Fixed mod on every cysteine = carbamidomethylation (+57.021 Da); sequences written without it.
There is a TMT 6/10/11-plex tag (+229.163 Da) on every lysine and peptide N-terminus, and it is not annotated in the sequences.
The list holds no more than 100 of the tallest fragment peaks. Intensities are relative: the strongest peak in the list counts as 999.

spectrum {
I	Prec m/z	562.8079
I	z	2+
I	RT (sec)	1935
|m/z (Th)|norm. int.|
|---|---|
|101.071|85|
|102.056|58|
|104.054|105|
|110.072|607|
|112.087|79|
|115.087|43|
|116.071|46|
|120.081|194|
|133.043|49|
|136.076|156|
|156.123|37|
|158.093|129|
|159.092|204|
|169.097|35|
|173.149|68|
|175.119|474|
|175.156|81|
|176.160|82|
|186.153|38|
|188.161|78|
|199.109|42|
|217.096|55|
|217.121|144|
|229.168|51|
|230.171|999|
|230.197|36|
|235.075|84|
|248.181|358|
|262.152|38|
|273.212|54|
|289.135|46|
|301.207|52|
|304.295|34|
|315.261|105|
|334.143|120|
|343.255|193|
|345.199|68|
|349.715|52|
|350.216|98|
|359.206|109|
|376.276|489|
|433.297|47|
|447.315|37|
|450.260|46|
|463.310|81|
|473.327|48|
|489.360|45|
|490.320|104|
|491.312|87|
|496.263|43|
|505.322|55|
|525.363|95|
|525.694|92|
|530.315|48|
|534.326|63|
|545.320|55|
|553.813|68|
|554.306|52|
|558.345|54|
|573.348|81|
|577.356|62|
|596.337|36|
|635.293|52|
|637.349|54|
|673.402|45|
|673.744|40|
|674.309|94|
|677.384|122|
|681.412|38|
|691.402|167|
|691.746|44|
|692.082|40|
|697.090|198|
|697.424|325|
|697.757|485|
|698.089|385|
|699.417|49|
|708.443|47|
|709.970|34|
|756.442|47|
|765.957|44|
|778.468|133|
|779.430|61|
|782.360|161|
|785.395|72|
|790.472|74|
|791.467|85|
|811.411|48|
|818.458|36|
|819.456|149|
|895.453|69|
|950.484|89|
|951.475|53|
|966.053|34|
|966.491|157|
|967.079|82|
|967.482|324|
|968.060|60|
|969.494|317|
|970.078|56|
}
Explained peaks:
y(1) +R: 175.119
y(5): 635.293
y(6) +F: 782.360
b(1) +L: 343.255
b(2) +F: 490.320
b(3) +S: 577.356
b(4) +N: 691.402
b(5) +Q: 819.456
y(1)-NH3: 158.093
y(2)-NH3: 289.135
a(1): 315.261
a(5): 791.467
imm. Q: 101.071
imm. M: 104.054
imm. R-NH3: 112.087
imm. F: 120.081
cleaved tag: 230.171
Peptide matches:
1. LFSNQMR - 99%
Mods: only the fixed ones
Formula: C46[13C]4H82N13[15N]O13S
Calculated mass: 1123.6011 Da
Intensity explained: 28%
Bonds covered: 6 of 6
Stretches of unproven order: none
Further peaks fit a co-eluting peptide: TELISVSEVHPSR, 3+, precursor 561.65. Ions: y(2) 262.152, y(3) 359.206, y(4) 496.263, b(3) 573.348, y(7) 811.411

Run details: Species of origin: Rattus norvegicus. The sample: material: adenohypophysis; multiplexed conditions: negative control and GnRH (gonadorelin) treated. The protease here was trypsin. Instrument: Q Exactive HF, HCD.